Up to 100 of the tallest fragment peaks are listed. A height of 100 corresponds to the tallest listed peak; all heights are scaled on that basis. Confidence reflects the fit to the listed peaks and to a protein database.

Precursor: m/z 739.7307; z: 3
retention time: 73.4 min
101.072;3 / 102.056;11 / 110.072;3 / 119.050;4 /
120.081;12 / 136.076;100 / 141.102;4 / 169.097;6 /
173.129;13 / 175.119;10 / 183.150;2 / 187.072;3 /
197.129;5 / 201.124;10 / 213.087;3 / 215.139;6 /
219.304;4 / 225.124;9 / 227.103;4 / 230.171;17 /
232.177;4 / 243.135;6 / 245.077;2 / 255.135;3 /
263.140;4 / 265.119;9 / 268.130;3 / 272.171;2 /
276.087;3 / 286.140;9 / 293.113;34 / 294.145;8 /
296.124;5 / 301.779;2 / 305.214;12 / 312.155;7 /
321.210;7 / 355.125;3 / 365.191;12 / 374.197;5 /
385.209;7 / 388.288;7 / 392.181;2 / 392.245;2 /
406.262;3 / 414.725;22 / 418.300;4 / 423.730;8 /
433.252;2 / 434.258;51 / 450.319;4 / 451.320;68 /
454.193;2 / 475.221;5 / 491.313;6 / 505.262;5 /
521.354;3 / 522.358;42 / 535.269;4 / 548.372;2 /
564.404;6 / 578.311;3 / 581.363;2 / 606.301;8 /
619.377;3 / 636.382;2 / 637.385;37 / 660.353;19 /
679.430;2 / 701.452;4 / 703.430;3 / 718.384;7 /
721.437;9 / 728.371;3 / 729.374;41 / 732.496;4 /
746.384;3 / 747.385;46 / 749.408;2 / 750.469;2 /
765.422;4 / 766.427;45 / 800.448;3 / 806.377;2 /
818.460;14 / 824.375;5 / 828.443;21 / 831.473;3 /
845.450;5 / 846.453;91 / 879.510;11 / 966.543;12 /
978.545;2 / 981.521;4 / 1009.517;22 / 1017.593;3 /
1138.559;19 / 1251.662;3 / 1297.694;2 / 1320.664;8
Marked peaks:
| m/z | ion |
|---|---|
| 451.320 | y1 |
| 522.358 | y2 |
| 637.385 | y3 |
| 766.427 | y4 |
| 879.510 | y5 |
| 966.543 | y6 |
| 434.258 | b1 |
| 660.353 | b3 |
| 747.385 | b4 |
| 846.453 | b5 |
| 1009.517 | b6 |
| 1138.559 | b7 |
| 619.377 | y3-H2O |
| 749.408 | y4-NH3 |
| 729.374 | b4-H2O |
| 828.443 | b5-H2O |
| 1320.664 | b9-H2O |
| 406.262 | a1 |
| 818.460 | a5 |
| 981.521 | a6 |
| 173.129 | int(LS-CO) |
| 187.072 | int(DA) |
| 201.124 | int(LS) |
| 215.139 | int(EL-CO) |
| 225.124 | int(EL-H2O) |
| 227.103 | int(PE) |
| 243.135 | int(EL) |
| 245.077 | int(ED) |
| 263.140 | int(VY) |
| 265.119 | int(YE-CO) |
| 293.113 | int(YE) |
| 392.181 | int(VYE) |
| 102.056 | imm. E |
| 136.076 | imm. Y |
| 305.214 | cleaved tag |
Interpretation: (tmtpro)-EPESVYELSIEDAK(tmtpro)
Posterior probability: 99%
Mods: a TMTpro tag on the N-terminus and a TMTpro tag on K14
Formula: C86[13C]14H159N17[15N]4O34
Bond coverage: 12 of 13
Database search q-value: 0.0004
Protein: Probable glutathione peroxidase 8 (GPX8, Q8LBU2)
Species: Arabidopsis thaliana
Measured neutral mass: 2216.170 Da
Residues whose order the peaks leave open: P2-E3

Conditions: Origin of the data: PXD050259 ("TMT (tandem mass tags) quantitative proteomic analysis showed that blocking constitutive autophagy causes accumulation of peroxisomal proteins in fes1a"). Sample source (organism): Arabidopsis thaliana. Experimental condition: material: seedlings; medium: MS solid medium. Protease used: trypsin. Mass spectrometer Q Exactive HF, fragmentation HCD.